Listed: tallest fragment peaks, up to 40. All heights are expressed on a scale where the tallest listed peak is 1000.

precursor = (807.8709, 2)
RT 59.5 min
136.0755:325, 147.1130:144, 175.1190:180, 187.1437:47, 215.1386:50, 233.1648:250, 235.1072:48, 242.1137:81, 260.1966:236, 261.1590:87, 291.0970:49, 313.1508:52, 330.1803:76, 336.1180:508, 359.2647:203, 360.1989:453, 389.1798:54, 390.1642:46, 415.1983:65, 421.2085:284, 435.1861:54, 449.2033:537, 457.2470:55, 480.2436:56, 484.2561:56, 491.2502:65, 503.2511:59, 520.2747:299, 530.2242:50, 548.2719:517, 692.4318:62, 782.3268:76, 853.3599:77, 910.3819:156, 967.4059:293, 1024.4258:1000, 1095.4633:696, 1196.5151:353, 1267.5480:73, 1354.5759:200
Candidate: LFSATAGGGAFC(+57.02)N(+0.98)GQR
ID confidence: 0.98
PTMs: carbamidomethylation on C12 and deamidation on N13
Monoisotopic mass: 1613.7256 Da
Error: +1.0 ppm
Share of listed intensity explained: 54%
Bond coverage: 11 of 15
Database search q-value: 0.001
Source protein: inositol-phosphate phosphatase (KK1_031050, A0A151RXN9)
Residues: 84-99
Species: Cajanus cajan
Measured neutral mass: 1613.727 Da
Stretches of unproven order: L1-F2, F11-N13, G14-Q15
Peak annotations: y1 175.1190; a2 233.1648; internal FS 235.1072; b2 261.1590; b3-H2O 330.1803; y3 360.1989; b5 520.2747; y6 782.3268; y7 853.3599; y8 910.3819; y9 967.4059; y10 1024.4258; y11 1095.4633; y12 1196.5151; y13 1267.5480; y14 1354.5759

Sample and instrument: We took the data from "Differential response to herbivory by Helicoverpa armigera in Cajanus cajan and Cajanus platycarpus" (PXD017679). Material from Cajanus cajan was analysed. Leaf proteomes of pod borer susceptible Cajanus cajan and resistant wild relative Cajanus platycarpus are compared after Helicoverpa armigera herbivory. The design likely includes control and herbivore-fed leaves at time points such as 96 h. Sample conditions: material: leaf. The proteins were cleaved with trypsin. Acquisition was done on Q Exactive HF.